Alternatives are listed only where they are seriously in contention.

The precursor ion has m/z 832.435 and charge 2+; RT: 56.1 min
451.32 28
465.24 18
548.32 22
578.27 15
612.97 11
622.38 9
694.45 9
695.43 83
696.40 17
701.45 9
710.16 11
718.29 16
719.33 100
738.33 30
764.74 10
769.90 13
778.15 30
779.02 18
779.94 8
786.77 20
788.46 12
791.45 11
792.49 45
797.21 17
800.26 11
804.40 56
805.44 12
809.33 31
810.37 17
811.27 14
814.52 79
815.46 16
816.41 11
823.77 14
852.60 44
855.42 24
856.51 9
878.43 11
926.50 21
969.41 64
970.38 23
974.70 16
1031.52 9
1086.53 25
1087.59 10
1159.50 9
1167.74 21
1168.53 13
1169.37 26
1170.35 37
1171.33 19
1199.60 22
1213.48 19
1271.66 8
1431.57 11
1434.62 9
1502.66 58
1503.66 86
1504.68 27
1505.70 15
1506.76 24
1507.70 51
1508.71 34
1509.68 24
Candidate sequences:
1) (+304.21)-C(+57.02)LC(+57.02)AC(+57.02)PFK(+304.21) (0.99)
Modifications: a TMTpro tag on the N-terminus, carbamidomethylation on C1, carbamidomethylation on C3, carbamidomethylation on C5 and a TMTpro tag on K8
Theoretical neutral mass: 1662.8541 Da
Intensity explained: 29%
Bond coverage: 6 of 7
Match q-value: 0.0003
Protein match: Complement component C9 (C9, P02748)
Position in protein: 526-533
Species: Homo sapiens
Order not fixed by the main ion series: P6-F7
Peak assignments: 451.32 (y1), 465.24 (b1), 578.27 (b2), 695.43 (y3), 696.40 (y3 iso1), 738.33 (b3), 791.45 (b4-H2O), 809.33 (b4), 810.37 (b4 iso1), 855.42 (y4), 856.51 (y4 iso1), 926.50 (y5), 969.41 (b5), 970.38 (b5 iso1), 1086.53 (y6), 1087.59 (y6 iso1), 1199.60 (y7), 1213.48 (b7)

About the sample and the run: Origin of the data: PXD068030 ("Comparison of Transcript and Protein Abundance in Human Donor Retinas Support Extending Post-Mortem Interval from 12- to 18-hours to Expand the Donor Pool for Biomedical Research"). Species: Homo sapiens. Sample details: material: retina (macular punch inferior to fovea); mixed in multiplex: post-mortem interval 12 h and 18 h, 7 donors; fraction: high pH fraction 32% acetonitrile. The proteins were cleaved with trypsin. Acquisition: CID on Orbitrap Eclipse. Fragments were measured at unit resolution, so match them within 0.5 m/z.